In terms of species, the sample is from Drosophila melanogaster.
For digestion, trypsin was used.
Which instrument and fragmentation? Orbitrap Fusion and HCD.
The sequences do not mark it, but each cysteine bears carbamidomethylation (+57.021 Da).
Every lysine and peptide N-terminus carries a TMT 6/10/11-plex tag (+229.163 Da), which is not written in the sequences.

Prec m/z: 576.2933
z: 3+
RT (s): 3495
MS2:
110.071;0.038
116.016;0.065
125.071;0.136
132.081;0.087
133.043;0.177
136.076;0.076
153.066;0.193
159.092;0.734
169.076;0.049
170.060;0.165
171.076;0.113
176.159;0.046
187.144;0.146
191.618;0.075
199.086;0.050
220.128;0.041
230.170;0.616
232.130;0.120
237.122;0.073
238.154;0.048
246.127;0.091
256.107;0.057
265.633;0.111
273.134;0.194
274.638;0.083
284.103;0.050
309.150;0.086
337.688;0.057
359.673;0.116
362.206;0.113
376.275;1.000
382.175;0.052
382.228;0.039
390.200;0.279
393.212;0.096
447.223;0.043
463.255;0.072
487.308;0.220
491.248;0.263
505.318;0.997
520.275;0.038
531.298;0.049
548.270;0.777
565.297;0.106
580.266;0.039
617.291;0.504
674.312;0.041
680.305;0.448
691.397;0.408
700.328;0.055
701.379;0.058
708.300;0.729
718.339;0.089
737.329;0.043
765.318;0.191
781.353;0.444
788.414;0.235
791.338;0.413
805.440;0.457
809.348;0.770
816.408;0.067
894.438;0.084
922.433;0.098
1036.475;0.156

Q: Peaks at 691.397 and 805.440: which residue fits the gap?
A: Between the peaks lies a gap of 114.043, matching asparagine (N), for which the residue mass is 114.043.

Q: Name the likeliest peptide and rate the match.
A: CTGCTINWEK
Certainty: secure
Other contenders: none found

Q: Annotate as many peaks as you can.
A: 376.275 [y1], 505.318 [y2], 691.397 [y3], 805.440 [y4], 390.200 [b1], 491.248 [b2], 548.270 [b3], 708.300 [b4], 809.348 [b5], 922.433 [b6], 1036.475 [b7], 487.308 [y2-H2O], 337.688 [y3-NH3(2+)], 788.414 [y4-NH3], 791.338 [b5-H2O], 362.206 [a1], 463.255 [a2], 520.275 [a3], 680.305 [a4], 781.353 [a5], 894.438 [a6], 133.043 [Imm-C(cam)], 159.092 [Imm-W], 230.170 [intact tag]